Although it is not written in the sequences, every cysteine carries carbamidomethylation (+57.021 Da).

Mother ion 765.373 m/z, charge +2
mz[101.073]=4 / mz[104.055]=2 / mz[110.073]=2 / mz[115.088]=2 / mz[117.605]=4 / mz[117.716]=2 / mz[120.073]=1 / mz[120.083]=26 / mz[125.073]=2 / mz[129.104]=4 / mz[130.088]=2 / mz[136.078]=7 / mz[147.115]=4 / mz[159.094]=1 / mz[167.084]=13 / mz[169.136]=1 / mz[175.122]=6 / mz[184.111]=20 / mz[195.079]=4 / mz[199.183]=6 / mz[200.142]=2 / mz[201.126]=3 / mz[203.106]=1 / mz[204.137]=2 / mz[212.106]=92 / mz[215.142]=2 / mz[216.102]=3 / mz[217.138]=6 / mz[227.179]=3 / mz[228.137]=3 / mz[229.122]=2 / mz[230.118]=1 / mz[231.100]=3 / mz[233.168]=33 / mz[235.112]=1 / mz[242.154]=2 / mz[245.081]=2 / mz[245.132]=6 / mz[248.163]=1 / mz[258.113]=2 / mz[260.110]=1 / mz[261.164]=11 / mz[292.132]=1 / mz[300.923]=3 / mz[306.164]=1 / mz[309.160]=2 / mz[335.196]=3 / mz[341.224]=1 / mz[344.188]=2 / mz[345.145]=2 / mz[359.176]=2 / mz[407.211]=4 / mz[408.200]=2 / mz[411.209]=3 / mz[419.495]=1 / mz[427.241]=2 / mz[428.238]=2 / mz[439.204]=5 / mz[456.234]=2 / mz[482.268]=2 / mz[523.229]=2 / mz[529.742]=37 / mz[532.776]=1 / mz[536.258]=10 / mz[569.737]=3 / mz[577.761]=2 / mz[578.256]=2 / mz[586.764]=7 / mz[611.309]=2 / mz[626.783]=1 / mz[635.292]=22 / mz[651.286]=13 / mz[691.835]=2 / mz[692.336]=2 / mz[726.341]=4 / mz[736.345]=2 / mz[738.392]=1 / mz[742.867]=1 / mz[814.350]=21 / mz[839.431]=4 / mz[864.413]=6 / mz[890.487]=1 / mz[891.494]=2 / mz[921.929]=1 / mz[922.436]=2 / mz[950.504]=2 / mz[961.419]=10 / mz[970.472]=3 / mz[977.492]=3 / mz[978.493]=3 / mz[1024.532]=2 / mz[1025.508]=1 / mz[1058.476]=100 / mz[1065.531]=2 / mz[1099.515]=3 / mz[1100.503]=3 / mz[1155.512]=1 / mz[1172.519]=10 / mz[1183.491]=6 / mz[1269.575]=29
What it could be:
1. FLPNPFYDETMR (almost certain, 99%)
Mods: none; Monoisotopic mass: 1528.7021 Da; Explained intensity: 75%; Backbone bonds with an ion: 11 of 11; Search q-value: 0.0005; Precursor neutral mass: 1528.731 Da
Fragment ions: 175.122 y1 | 306.164 y2 | 407.211 y3 | 536.258 y4 | 651.286 y5 | 814.350 y6 | 961.419 y7 | 1058.476 y8 | 529.742 y8²⁺ | 1172.519 y9 | 586.764 y9²⁺ | 1269.575 y10 | 635.292 y10²⁺ | 691.835 y11²⁺ | 261.164 b2 | 577.761 y9-H2O²⁺ | 578.256 y9-NH3²⁺ | 626.783 y10-NH3²⁺ | 233.168 a2 | 184.111 int PN-CO | 203.106 int ET-CO | 212.106 int PN | 217.138 int PF-CO | 231.100 int ET | 245.081 int DE | 245.132 int PF | 309.160 int PNP | 359.176 int NPF | 408.200 int PFY | 456.234 int PNPF | 523.229 int PFYD | 104.055 M immonium | 120.083 F immonium | 136.078 Y immonium | 692.336 y11²⁺ iso1

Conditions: The protease here was trypsin. Data were collected with HCD fragmentation on Q Exactive HF-X.